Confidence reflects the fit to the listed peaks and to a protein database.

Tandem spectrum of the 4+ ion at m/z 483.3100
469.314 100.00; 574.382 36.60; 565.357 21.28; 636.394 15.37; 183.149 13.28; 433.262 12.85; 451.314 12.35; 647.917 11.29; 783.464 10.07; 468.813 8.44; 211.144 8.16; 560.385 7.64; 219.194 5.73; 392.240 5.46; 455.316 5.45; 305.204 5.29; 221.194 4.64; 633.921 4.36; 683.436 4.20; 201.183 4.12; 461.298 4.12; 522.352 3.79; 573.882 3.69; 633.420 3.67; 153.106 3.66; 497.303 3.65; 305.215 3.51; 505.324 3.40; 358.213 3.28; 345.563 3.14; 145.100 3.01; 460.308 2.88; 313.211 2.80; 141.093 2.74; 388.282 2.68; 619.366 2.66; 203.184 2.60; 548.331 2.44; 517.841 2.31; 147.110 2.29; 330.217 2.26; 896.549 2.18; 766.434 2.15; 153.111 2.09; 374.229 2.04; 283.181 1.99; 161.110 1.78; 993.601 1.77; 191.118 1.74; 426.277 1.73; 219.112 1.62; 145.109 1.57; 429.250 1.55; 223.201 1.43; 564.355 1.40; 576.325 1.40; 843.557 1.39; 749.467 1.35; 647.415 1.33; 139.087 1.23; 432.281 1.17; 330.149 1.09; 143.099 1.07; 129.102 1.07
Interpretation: (itraq8)-SIK(itraq8)PLFANK(itraq8) [99%]
Modifications: an iTRAQ 8-plex tag on the N-terminus, an iTRAQ 8-plex tag on K3 and an iTRAQ 8-plex tag on K9
Molecular formula: C69[13C]21H152N21[15N]3O21
Calculated mass: 1929.2179 Da
Mass error: -3.6 ppm
Residues the ladder does not order: none
Fragment ions: internal-PL-CO (183.15); internal-FA-CO (191.12); internal-PL (211.14); internal-FA (219.11); y2++ (283.18); tag ion (305.22); internal-PLF (358.21); b1 (392.24); internal-PLFA (429.25); y1 (451.31); b3-H2O++ (460.31); b3++ (469.31); y6++ (497.30); b2 (505.32); b4++ (517.84); y2-NH3 (548.33); y2 (565.36); b5++ (574.38); y3-NH3 (619.37); y3 (636.39); b6++ (647.92); b7++ (683.44); y4-NH3 (766.43); y4 (783.46); y5 (896.55); y6 (993.60)

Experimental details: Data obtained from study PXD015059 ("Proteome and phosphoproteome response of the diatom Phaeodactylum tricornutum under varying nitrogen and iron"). Organism of origin: Phaeodactylum tricornutum. Sample conditions: material: cells; fraction: fraction 2. The instrument used was LTQ Orbitrap Velos.